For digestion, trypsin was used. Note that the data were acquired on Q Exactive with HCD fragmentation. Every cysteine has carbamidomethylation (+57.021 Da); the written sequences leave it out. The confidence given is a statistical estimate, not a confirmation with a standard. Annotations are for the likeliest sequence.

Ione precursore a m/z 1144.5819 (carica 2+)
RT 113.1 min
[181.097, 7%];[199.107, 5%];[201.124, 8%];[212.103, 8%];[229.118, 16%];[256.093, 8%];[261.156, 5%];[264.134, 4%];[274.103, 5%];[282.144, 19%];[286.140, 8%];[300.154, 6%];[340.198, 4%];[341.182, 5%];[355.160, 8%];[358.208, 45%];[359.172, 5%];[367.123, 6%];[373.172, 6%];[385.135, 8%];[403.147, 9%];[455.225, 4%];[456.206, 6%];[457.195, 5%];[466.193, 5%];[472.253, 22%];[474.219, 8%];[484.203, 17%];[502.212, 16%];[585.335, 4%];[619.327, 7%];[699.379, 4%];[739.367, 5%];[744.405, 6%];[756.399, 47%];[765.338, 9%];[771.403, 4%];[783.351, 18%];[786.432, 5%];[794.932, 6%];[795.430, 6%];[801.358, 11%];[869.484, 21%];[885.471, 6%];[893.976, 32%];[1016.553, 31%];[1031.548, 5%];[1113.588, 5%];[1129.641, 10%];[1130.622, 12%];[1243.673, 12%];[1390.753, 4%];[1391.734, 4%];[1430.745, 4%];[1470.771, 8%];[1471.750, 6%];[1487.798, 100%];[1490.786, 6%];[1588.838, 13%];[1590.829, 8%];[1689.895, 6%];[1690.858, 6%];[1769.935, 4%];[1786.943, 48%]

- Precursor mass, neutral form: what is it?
  Multiplying (m/z − 1.00728) by 2 gives a neutral mass of 2287.149 Da.

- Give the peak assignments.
  261.156 is y2 +NK; 358.208 is y3 +P; 472.253 is y4 +N; 585.335 is y5 +L; 699.379 is y6 +N; 756.399 is y7 +G; 869.484 is y8 +I; 1016.553 is y9 +F; 1129.641 is y10 +L; 1243.673 is y11 +N; 1390.753 is y12 +F; 1487.798 is y13 +P; 744.405 is y13 2+; 1588.838 is y14 +T; 794.932 is y14 2+; 1689.895 is y15 +T; 1786.943 is y16 +P; 893.976 is y16 2+; 229.118 is b2 +VE; 286.140 is b3 +G; 373.172 is b4 +S; 502.212 is b5 +E; 801.358 is b8 +PTT; 340.198 is y3-H2O; 341.182 is y3-NH3; 455.225 is y4-NH3; 739.367 is y7-NH3; 1470.771 is y13-NH3; 1769.935 is y16-NH3; 885.471 is y16-NH3 2+; 355.160 is b4-H2O; 484.203 is b5-H2O; 783.351 is b8-H2O; 201.124 is a2; 474.219 is a5; 181.097 is int PT-H2O; 199.107 is int PT; 212.103 is int NP; 256.093 is int EGS-H2O; 274.103 is int EGS; 282.144 is int PTT-H2O; 300.154 is int PTT; 359.172 is int PFN; 403.147 is int EGSE; 619.327 is int PFNLF; 795.430 is y14 2+ isotope

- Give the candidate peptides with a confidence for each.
  VEGSEPTTPFNLFIGNLNPNK (0.99)

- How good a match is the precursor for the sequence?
  The error is +0.3 ppm, given a calculated m/z of 1144.5815.

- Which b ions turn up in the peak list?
  b2, b3, b4, b5 and b8.